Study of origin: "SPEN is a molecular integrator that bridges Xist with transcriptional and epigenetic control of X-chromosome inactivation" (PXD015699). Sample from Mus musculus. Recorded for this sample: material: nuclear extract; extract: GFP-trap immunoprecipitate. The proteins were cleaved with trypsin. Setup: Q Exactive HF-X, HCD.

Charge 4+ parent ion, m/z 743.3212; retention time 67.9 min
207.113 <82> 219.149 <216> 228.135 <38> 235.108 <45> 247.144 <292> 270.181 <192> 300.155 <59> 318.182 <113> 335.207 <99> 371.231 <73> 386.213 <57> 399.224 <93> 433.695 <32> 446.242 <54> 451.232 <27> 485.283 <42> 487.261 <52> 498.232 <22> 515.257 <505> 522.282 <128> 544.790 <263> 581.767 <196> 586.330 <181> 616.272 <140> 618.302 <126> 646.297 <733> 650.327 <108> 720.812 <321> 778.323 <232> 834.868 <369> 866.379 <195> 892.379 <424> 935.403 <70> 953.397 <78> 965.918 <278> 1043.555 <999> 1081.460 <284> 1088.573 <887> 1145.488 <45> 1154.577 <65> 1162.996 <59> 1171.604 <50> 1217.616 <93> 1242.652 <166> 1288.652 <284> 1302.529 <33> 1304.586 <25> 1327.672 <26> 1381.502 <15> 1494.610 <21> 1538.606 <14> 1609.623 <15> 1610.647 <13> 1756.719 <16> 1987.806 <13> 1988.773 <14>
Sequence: RSAAEMYGSSFDLDYDFQRDYYDR (confidence 0.99)
Modifications: none; Theoretical neutral mass: 2969.2563 Da; Mass error: -0.2 ppm; Explained intensity: 48%; Bond coverage: 12 of 23; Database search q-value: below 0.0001; Source protein: Isoform C1 of Heterogeneous nuclear ribonucleoproteins C1/C2 (Hnrnpc, Q9Z204-2); Species: Mus musculus; Measured neutral mass: 2969.256 Da; Order not shown by the fragments: R1-A4, Y15-D16, F17-D20, Y21-R24
Explained peaks:
y4: 616.272
y8++: 581.767
y10++: 720.812
y11++: 778.323
y12++: 834.868
y13++: 892.379
y14++: 965.918
y17++: 1081.460
y18++: 1162.996
b4: 386.213
b5: 515.257
b6: 646.297
b8: 866.379
b8++: 433.695
b12: 1302.529
y8-NH3: 1145.488
y11-NH3: 1538.606
b5-NH3: 498.232
b9-H2O: 935.403
a5: 487.261
a6: 618.302
internal SF-CO: 207.113
internal SF: 235.108